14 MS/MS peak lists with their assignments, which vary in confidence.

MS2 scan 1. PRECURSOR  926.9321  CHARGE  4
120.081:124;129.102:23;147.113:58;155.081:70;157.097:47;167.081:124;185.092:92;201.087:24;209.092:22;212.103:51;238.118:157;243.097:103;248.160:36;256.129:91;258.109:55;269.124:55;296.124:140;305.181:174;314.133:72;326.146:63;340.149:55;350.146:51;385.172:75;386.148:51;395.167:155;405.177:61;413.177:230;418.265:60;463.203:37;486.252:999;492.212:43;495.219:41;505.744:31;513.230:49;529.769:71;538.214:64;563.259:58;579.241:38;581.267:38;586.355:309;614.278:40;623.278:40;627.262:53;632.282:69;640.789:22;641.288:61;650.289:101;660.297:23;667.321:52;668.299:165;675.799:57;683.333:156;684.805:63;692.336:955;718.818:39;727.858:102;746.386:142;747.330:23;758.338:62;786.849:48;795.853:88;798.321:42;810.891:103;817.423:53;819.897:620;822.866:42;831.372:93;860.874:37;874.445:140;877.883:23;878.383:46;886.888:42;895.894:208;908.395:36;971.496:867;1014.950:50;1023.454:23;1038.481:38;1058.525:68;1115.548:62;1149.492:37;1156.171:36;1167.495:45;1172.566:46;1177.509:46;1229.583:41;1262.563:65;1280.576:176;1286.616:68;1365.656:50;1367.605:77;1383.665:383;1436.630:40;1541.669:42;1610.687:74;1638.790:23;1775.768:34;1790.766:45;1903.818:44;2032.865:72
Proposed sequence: MAEPSAATQSHSISSSSFGAEPSAPGGGGSPGAC[+57.0215]PALGTK as its M+3 isotope [90%]
Marked peaks: Imm-F 120.081, y1-H2O 129.102, y1 147.113, internal PG 155.081, internal PS-CO 157.097, internal PS-H2O 167.081, internal PS 185.092, internal AE 201.087, internal PGG 212.103, internal PSA-H2O 238.118, y2 248.160, internal PSA 256.129, internal GAE 258.109, internal PGGG 269.124, internal EPS-H2O 296.124, y3 305.181, internal EPS 314.133, internal PGGGG 326.146, internal AEPS 385.172, internal PGAC[+57.0215] 386.148, internal FGAE 405.177, internal PGGGGS 413.177, y4 418.265, y10(2+) 486.252, y11(2+) 529.769, y6 586.355, y16-H2O(2+) 683.333, y16(2+) 692.336, y17(2+) 727.858, y7 746.386, b16(2+) 786.849, y19-H2O(2+) 810.891, y8 817.423, y19(2+) 819.897, y9 874.445, y10 971.496, b21-H2O(2+) 1023.454, y11 1058.525, y12 1115.548, y13 1172.566, y14 1229.583, y15 1286.616, y16-H2O 1365.656, y16 1383.665, y19 1638.790

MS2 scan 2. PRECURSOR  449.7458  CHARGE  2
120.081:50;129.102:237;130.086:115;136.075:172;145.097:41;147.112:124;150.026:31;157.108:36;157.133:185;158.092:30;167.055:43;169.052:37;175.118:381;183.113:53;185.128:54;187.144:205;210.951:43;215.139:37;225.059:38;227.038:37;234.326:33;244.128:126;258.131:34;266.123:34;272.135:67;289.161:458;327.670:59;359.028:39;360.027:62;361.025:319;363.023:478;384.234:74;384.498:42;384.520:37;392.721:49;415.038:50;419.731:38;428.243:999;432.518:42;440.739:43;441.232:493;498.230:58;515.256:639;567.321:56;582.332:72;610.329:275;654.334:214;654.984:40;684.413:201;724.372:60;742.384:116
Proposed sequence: [+43.0058]-AIRPENR [85%]
Marked peaks: y1-H2O 157.108, y1-NH3 158.092, y1 175.118, y4(2+) 258.131, y2-NH3 272.135, y2 289.161, y5-NH3(2+) 327.670, b3 384.234, y6(2+) 392.721, parent-H2O(2+) 440.739, parent-NH3(2+) 441.232, y4-NH3 498.230, y4 515.256, a5 582.332, b5 610.329, y5-NH3 654.334, b6 724.372

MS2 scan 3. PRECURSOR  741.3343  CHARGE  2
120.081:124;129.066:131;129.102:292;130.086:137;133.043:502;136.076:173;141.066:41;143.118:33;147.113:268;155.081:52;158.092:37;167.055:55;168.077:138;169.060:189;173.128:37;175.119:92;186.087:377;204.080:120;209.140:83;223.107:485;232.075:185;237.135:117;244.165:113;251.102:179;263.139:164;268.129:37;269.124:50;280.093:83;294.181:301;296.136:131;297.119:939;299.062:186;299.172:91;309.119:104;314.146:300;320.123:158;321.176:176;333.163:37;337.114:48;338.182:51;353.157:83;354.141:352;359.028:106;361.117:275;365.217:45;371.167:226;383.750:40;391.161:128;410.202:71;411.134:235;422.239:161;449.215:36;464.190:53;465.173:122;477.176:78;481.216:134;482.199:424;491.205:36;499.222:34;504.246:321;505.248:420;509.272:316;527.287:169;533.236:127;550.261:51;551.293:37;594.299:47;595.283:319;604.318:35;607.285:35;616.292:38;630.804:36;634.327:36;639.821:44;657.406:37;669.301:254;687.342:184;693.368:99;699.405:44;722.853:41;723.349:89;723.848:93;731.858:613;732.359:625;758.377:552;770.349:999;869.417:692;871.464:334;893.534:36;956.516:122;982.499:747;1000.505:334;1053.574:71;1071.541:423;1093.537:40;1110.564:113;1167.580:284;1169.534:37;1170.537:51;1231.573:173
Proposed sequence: SYC[+57.0215]AEIAH[+15.9949]NVSSK [70%]
Marked peaks: y1-H2O 129.102, y1-NH3 130.086, Imm-C(cam) 133.043, Imm-Y 136.076, y1 147.113, a2 223.107, b2 251.102, y3 321.176, internal IAH[+15.9949] 338.182, internal C[+57.0215]AE 361.117, b3 411.134, y11-H2O(2+) 607.285, y11(2+) 616.292, y6 687.342, y7 758.377, y8 871.464, y9-H2O 982.499, y9 1000.505, y10 1071.541, y11 1231.573

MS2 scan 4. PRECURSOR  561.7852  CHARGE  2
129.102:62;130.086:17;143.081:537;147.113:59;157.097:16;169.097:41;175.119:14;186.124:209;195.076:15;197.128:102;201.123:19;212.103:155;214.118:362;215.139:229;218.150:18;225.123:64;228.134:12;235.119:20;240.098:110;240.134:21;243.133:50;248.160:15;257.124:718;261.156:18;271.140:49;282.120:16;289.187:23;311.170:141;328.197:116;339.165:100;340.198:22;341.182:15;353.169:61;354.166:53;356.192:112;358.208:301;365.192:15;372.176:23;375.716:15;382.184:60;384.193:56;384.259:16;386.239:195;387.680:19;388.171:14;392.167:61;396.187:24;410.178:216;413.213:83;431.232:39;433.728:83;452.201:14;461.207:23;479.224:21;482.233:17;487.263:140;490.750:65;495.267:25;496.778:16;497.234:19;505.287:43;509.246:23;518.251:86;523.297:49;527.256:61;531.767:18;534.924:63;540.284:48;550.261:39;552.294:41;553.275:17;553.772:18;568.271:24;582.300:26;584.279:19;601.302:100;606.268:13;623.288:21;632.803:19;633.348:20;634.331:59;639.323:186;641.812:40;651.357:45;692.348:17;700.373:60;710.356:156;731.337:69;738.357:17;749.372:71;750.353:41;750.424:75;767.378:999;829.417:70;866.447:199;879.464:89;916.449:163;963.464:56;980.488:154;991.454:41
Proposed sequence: [+43.0058]-VNVGAGSHPNK [70%]
Marked peaks: y1-H2O 129.102, y1-NH3 130.086, b1 143.081, y1 147.113, internal VG 157.097, internal NV-CO 186.124, internal PN 212.103, internal NV 214.118, internal VGA 228.134, internal HP 235.119, b2-NH3 240.098, b2 257.124, y2 261.156, internal NVG 271.140, internal GSH 282.120, a3 328.197, b3-NH3 339.165, y3-H2O 340.198, y3-NH3 341.182, b3 356.192, y3 358.208, y8(2+) 384.193, b4-NH3 396.187, b4 413.213, y9(2+) 433.728, y10-NH3(2+) 482.233, y10(2+) 490.750, y4 495.267, parent-NH3(2+) 553.275, parent-NH3(2+)+i 553.772, y5 582.300, y6 639.323, y7-H2O 692.348, y7 710.356, y8-H2O 749.372, y8-NH3 750.353, y8 767.378, y9 866.447, y10-NH3 963.464, y10 980.488

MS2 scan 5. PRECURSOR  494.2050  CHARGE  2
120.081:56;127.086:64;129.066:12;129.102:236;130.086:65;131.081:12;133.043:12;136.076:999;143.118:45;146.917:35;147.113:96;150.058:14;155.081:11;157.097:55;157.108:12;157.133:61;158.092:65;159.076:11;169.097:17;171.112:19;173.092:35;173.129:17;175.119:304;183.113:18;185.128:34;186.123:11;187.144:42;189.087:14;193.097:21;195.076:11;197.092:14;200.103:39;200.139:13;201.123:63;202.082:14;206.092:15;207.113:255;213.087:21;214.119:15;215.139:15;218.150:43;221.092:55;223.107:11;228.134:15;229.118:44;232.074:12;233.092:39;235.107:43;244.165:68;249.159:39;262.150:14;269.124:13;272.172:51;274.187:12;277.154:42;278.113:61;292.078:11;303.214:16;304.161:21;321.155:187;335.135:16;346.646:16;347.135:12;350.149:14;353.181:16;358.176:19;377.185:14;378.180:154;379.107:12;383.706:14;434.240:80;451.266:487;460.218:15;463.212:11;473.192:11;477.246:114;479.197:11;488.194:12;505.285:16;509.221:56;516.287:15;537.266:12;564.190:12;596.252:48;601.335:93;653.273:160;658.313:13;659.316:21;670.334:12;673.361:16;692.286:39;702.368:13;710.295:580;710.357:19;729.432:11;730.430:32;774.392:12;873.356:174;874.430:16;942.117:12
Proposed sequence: [+43.0058]-AYGGSMC[+57.0215]AK [85%]
Marked peaks: y1-H2O 129.102, y1-NH3 130.086, Imm-C(cam) 133.043, Imm-Y 136.076, y1 147.113, internal YG-CO 193.097, y2-H2O 200.139, y2-NH3 201.123, internal GGS 202.082, y2 218.150, internal YG 221.092, internal C[+57.0215]A 232.074, b2 278.113, internal MC[+57.0215] 292.078, b3 335.135, y7-H2O(2+) 346.646, y7-NH3(2+) 347.135, y3 378.180, internal SMC[+57.0215] 379.107, y4 509.221, y5 596.252, y6 653.273, y7-H2O 692.286, y7 710.295, y8 873.356

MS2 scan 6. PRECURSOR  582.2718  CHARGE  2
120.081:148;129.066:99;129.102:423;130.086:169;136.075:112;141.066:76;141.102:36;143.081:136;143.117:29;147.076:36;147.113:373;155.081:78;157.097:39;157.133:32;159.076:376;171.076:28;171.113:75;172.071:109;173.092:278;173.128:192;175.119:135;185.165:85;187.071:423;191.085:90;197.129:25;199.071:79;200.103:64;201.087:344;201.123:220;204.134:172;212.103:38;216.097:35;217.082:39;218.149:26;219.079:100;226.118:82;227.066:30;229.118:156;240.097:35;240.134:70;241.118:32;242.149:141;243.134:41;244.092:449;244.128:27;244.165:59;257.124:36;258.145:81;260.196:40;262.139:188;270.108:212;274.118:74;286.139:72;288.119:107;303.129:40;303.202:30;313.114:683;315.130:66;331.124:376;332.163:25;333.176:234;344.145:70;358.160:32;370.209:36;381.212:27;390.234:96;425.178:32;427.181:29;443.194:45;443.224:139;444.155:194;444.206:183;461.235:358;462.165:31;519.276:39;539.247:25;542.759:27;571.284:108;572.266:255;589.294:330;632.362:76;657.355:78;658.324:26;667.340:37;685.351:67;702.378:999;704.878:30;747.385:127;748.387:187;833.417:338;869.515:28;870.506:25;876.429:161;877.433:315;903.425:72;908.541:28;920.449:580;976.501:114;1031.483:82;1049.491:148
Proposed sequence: [+43.0058]-AESMLQQADK [90%]
Marked peaks: y1-H2O 129.102, y1-NH3 130.086, y1 147.113, internal AD-CO 159.076, internal AD 187.071, internal SM-CO 191.085, internal ES-H2O 199.071, internal QA 200.103, a2 216.097, internal ES 217.082, internal SM 219.079, internal LQ 242.149, b2 244.092, y2-H2O 244.128, internal QQ 257.124, y2 262.139, a3 303.129, b3-H2O 313.114, internal QAD 315.130, b3 331.124, internal SML 332.163, y3 333.176, internal LQQ 370.209, y4-H2O 443.224, b4-H2O 444.155, y4-NH3 444.206, y4 461.235, b4 462.165, y5-H2O 571.284, y5-NH3 572.266, y5 589.294, y6-NH3 685.351, y6 702.378, y7 833.417, y8-NH3 903.425, y8 920.449, y9-H2O 1031.483, y9 1049.491

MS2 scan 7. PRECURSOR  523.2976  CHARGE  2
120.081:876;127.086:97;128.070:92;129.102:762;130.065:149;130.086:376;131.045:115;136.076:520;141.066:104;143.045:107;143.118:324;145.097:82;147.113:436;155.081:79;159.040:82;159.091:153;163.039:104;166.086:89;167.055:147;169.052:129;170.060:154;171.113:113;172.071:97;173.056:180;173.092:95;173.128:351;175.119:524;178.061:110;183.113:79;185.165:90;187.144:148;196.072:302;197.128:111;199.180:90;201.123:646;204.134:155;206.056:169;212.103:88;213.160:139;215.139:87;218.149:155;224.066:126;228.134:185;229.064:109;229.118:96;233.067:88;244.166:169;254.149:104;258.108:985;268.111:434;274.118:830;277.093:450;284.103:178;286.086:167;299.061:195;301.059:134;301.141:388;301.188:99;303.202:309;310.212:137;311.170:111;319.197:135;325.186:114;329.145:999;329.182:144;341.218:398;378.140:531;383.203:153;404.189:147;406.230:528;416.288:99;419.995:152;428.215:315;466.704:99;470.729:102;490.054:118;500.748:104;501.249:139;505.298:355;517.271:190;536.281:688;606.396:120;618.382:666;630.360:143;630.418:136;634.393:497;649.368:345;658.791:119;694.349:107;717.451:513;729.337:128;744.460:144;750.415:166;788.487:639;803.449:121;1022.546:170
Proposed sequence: [+43.0058]-DVAVLVSTAK [90%]
Marked peaks: y1-H2O 129.102, y1-NH3 130.086, a1 131.045, y1 147.113, b1 159.040, y2-NH3 201.123, y2 218.149, b2 258.108, y3-H2O 301.188, y3 319.197, b3 329.145, y4 406.230, b4 428.215, y5 505.298, y6 618.382, y7 717.451, y8 788.487

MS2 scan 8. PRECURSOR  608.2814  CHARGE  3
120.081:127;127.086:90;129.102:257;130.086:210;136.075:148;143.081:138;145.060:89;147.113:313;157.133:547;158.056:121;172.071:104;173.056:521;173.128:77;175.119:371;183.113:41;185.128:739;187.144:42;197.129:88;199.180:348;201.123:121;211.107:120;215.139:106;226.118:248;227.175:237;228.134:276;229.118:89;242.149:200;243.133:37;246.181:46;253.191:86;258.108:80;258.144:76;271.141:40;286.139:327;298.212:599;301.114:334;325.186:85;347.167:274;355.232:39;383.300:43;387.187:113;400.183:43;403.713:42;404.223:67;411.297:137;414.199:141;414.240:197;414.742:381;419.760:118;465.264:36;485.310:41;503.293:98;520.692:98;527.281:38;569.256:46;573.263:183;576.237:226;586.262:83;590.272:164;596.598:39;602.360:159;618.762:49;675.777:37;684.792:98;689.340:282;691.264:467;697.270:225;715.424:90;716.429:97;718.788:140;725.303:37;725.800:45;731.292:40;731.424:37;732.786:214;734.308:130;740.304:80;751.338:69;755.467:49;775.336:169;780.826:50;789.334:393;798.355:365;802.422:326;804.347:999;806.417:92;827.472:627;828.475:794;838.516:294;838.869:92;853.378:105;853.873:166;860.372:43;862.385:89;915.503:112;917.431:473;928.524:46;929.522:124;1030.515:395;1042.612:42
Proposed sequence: VQVQDNEGC[+57.0215]PVEALVK and a calcium ion in place of two protons (+37.947 Da), position not fixed by the fragments [40%]
Marked peaks: y1-H2O 129.102, y1-NH3 130.086, y1 147.113, b2-NH3 211.107, b2 228.134, y2 246.181, y11-NH3(2+) 618.762, y12(2+) 684.792, y13-NH3(2+) 740.304, y7 755.467, y14(2+) 798.355, y15-H2O(2+) 853.378, y15-NH3(2+) 853.873, y15(2+) 862.385, y8 915.503

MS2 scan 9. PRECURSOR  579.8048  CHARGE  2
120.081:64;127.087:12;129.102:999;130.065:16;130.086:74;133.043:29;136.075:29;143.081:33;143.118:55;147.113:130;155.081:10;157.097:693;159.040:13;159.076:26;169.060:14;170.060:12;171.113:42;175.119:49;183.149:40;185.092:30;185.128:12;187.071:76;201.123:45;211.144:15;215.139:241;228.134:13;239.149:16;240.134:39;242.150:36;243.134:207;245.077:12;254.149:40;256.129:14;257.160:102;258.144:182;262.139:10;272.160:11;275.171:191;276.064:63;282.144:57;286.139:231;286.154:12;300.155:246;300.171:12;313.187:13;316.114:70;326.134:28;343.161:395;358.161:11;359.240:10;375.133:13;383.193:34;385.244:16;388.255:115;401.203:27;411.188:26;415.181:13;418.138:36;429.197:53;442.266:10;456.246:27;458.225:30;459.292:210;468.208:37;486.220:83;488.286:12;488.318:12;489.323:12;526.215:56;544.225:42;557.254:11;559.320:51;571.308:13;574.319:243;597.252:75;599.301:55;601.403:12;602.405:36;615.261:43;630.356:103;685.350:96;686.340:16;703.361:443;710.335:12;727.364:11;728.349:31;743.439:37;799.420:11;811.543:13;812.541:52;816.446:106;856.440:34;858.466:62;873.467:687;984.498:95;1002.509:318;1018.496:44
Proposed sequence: [+43.0058]-LEGLEDALQK [90%]
Marked peaks: a1 129.102, y1-NH3 130.086, internal GL-CO 143.118, y1 147.113, b1 157.097, internal EG-CO 159.076, internal EG-H2O 169.060, internal GL 171.113, internal AL 185.128, internal EG 187.071, internal LE-CO 215.139, internal LQ 242.150, internal LE 243.134, internal ED 245.077, y2-H2O 257.160, a2 258.144, y2 275.171, internal EGL-H2O 282.144, b2 286.139, internal EGL 300.155, internal ALQ 313.187, internal EDA 316.114, b3 343.161, internal LED 358.161, y3 388.255, internal GLED 415.181, internal EGLE 429.197, y4-NH3 442.266, b4 456.246, y4 459.292, y5 574.319, y6-H2O 685.350, y6-NH3 686.340, y6 703.361, y7-NH3 799.420, y7 816.446, y8-NH3 856.440, y8 873.467, y9-H2O 984.498, y9 1002.509

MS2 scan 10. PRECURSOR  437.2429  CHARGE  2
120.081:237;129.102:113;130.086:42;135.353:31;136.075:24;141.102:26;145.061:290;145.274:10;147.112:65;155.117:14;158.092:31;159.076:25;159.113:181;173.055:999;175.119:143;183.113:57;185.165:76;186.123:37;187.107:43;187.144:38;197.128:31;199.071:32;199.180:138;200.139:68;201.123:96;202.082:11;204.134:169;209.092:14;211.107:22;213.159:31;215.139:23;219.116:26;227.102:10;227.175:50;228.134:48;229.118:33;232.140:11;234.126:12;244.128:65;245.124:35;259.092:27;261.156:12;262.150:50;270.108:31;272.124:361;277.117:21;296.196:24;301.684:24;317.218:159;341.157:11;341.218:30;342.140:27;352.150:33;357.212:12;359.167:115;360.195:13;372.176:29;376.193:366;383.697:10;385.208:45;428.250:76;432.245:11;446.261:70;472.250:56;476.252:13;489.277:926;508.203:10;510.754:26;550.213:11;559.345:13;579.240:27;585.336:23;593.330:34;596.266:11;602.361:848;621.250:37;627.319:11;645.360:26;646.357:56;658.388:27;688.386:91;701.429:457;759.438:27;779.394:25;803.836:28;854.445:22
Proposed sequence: [+43.0058]-EVIINSR [90%]
Marked peaks: a1 145.061, y1-NH3 158.092, b1 173.055, y1 175.119, internal VI-CO 185.165, internal II-CO 199.180, internal IN-CO 200.139, internal NS 202.082, internal VI 213.159, internal II 227.175, internal IN 228.134, a2 244.128, y2-NH3 245.124, y2 262.150, b2 272.124, y5(2+) 301.684, internal IIN 341.218, a3 357.212, y3-NH3 359.167, y3 376.193, b3 385.208, internal IINS 428.250, y4-NH3 472.250, y4 489.277, y5-NH3 585.336, y5 602.361, y6 701.429

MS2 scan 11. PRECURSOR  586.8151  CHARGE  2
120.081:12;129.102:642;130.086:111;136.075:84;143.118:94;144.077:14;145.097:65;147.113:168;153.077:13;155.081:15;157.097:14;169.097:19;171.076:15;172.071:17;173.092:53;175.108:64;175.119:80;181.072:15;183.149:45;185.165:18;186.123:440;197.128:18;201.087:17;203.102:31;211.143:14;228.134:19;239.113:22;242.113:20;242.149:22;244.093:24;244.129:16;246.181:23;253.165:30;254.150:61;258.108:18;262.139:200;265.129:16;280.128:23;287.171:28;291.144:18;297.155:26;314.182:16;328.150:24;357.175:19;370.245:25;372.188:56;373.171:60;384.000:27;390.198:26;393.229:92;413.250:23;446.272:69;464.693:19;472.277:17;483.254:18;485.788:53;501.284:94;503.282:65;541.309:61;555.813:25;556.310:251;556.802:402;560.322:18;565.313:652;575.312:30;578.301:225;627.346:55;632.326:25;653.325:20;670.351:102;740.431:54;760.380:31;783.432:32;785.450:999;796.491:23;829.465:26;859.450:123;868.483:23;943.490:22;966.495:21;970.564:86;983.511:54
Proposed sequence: [+57.0215]-QKVQELQDK [75%]
Marked peaks: y1-H2O 129.102, y1-NH3 130.086, y1 147.113, y2-H2O 244.129, y2 262.139, b2-NH3 297.155, b2 314.182, internal VQE 357.175, y3-H2O 372.188, y3-NH3 373.171, y3 390.198, b3 413.250, y4 503.282, b4 541.309, parent-NH3(2+) 578.301, y5 632.326, b5-NH3 653.325, b5 670.351, y6 760.380, b6 783.432, y7 859.450

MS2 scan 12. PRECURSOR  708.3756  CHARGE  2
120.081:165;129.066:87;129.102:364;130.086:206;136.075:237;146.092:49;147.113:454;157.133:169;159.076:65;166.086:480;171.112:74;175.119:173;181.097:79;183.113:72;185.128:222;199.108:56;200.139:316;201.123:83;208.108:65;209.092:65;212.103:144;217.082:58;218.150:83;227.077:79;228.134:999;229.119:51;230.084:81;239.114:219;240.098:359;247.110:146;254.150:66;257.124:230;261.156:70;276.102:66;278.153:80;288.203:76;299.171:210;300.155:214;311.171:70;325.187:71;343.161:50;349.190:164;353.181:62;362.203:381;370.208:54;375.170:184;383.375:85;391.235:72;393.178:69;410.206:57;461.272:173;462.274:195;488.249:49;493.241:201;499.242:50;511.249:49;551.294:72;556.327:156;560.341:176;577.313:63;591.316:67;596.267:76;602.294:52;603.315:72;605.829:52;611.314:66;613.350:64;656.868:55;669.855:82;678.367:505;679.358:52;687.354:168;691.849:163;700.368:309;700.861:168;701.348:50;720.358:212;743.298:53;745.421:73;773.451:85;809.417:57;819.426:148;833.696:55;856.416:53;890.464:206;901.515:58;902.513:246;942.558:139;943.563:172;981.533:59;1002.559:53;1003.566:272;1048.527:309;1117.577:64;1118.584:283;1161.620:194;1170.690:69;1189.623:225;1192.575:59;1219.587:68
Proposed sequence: [+43.0058]-AIADTGANVVVTGGK [85%]
Marked peaks: y1-H2O 129.102, y1-NH3 130.086, y1 147.113, a2 200.139, b2 228.134, y3 261.156, b3 299.171, internal IAD 300.155, y4 362.203, y5 461.272, y6 560.341, y8 773.451, b9 856.416, y10 901.515, y11 1002.559, y12 1117.577

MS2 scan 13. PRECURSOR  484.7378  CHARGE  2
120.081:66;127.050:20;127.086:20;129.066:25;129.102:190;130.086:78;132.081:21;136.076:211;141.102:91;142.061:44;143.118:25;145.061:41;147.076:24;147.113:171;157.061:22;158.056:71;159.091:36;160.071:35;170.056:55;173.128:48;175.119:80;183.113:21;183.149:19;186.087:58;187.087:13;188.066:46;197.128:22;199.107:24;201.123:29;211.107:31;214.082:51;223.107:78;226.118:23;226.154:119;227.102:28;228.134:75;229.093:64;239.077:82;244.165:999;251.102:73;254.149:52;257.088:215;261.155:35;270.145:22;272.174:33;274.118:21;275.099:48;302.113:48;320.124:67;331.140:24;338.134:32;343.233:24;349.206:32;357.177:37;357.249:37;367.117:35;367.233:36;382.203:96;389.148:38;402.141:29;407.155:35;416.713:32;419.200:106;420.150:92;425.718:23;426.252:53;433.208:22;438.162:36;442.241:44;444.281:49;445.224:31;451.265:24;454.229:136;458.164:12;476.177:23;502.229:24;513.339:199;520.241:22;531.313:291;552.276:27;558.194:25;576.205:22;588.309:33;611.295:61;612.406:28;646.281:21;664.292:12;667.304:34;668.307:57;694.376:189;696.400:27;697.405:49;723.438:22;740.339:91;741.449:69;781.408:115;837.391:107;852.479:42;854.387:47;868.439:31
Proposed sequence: [+43.0058]-GSSYSSIPK [90%]
Marked peaks: y1-H2O 129.102, y1-NH3 130.086, Imm-Y 136.076, y1 147.113, a2 160.071, b2-H2O 170.056, internal SI-CO 173.128, internal SI-H2O 183.113, b2 188.066, internal SI 201.123, internal SY-CO 223.107, y2-H2O 226.154, y2 244.165, internal SY 251.102, b3-H2O 257.088, b3 275.099, internal SSY-H2O 320.124, internal SSY 338.134, y3 357.249, y7-H2O(2+) 382.203, b4-H2O 420.150, y8-H2O(2+) 425.718, b4 438.162, y4 444.281, y5 531.313, y6 694.376, y7 781.408, y8 868.439

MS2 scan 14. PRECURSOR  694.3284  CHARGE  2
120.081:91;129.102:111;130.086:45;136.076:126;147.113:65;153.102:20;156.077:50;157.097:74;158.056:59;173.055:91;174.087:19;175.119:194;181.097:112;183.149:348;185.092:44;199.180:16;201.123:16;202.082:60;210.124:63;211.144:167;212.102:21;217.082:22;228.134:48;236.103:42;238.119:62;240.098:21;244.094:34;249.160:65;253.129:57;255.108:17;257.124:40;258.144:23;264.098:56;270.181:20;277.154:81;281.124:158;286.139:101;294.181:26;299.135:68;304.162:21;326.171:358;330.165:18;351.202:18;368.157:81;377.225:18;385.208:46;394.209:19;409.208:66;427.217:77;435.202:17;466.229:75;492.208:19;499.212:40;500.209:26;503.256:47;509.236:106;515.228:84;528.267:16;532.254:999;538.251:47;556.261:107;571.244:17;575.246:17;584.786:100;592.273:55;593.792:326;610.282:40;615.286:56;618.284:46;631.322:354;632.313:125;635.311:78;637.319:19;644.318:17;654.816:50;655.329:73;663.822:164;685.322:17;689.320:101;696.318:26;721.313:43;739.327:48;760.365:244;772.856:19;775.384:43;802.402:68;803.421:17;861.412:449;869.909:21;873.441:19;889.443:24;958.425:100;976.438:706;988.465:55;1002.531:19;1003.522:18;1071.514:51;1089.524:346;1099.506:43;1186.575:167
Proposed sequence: [+43.0058]-GTPLDTEVPMER [80%]
Marked peaks: a2 174.087, y1 175.119, internal PL-CO 183.149, b2 202.082, internal PL 211.144, internal DT 217.082, b3-H2O 281.124, b3 299.135, y2 304.162, internal PLD 326.171, internal LDT 330.165, b4-H2O 394.209, internal TPLD 427.217, y3 435.202, b5-H2O 509.236, y4-NH3 515.228, y4 532.254, internal PLDTE 556.261, y10-H2O(2+) 584.786, y10(2+) 593.792, b6-H2O 610.282, y5 631.322, y11-H2O(2+) 635.311, y11(2+) 644.318, internal PLDTEV 655.329, parent-H2O(2+) 685.322, b7-H2O 739.327, y6 760.365, y7 861.412, y8-H2O 958.425, y8 976.438, y9-H2O 1071.514, y9 1089.524, y10 1186.575

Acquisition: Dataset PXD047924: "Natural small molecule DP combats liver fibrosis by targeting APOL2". The sample derives from Homo sapiens. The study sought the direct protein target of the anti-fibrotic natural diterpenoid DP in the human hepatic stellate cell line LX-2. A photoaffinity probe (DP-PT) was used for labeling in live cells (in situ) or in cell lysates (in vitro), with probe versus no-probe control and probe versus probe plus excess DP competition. Sample details: strain: LX-2; material: hepatic stellate cells (live-cell labeling); comparison: 10 µM DP-PT probe versus no-probe control. Proteins were subjected to digestion with trypsin. Instrument = Q Exactive; fragmentation = HCD.